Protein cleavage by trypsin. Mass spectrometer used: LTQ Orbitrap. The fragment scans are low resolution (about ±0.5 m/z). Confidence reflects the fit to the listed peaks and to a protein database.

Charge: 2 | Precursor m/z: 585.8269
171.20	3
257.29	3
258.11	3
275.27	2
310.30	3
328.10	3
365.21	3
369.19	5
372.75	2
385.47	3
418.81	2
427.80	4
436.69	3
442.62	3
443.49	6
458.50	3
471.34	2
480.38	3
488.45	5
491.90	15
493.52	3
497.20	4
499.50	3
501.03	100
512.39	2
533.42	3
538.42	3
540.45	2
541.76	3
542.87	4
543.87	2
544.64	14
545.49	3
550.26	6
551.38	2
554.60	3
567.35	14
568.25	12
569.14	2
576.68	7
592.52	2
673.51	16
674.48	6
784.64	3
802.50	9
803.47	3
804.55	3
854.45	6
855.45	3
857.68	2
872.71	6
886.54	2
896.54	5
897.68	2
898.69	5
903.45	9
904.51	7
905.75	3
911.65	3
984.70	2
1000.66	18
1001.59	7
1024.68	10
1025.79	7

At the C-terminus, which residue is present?
Lysine, written K.

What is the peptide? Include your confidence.
GLPTEERIQK, confident

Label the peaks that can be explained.
501.03 y8^2+, 1000.66 y8, 673.51 y5, 491.90 y8-18^2+, 1024.68 b9, 802.50 y6, 903.45 y7, 1001.59 y8 iso1, 1025.79 b9 iso1, 674.48 y5 iso1, 896.54 b8, 803.47 y6 iso1, 480.38 b5-18, 257.29 y2-18, 171.20 b2, 275.27 y2, 897.68 b8 iso1, 886.54 y7-17

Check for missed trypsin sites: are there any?
1 missed, following R7.

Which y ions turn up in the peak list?
y2, y5, y6, y7 and y8.